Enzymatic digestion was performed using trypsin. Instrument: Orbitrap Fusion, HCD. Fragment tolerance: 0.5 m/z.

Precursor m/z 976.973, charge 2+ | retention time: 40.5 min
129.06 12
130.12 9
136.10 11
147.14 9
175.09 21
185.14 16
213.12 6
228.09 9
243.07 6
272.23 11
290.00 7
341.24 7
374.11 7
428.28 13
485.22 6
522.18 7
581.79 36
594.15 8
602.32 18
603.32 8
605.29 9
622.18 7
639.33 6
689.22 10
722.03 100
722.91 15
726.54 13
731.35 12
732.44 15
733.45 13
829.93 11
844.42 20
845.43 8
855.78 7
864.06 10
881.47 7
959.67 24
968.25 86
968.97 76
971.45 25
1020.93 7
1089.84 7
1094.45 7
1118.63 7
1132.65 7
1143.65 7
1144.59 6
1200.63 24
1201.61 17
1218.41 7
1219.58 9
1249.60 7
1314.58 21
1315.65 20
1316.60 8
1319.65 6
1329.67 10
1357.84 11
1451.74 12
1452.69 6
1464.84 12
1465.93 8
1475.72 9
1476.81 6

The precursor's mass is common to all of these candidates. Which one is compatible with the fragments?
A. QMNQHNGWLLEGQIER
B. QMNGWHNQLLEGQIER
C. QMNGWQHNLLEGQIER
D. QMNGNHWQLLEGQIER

Answer: A
Matches among the b and y ions: 11 for A, 5 for B, 6 for C and 5 for D.

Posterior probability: 99%
What each peak is: y1 = 175.09, y5 = 602.32, y6 = 731.35, y7 = 844.42, y9 = 1143.65, y10 = 1200.63, y11 = 1314.58, y12 = 1451.74, y12²⁺ = 726.54, b3 = 374.11, b5 = 639.33, b2-NH3 = 243.07, b4-NH3 = 485.22, b5-NH3 = 622.18, p-H2O²⁺ = 968.25, y5 M+1 = 603.32, y7 M+1 = 845.43, y10 M+1 = 1201.61, y11 M+1 = 1315.65, y12 M+1 = 1452.69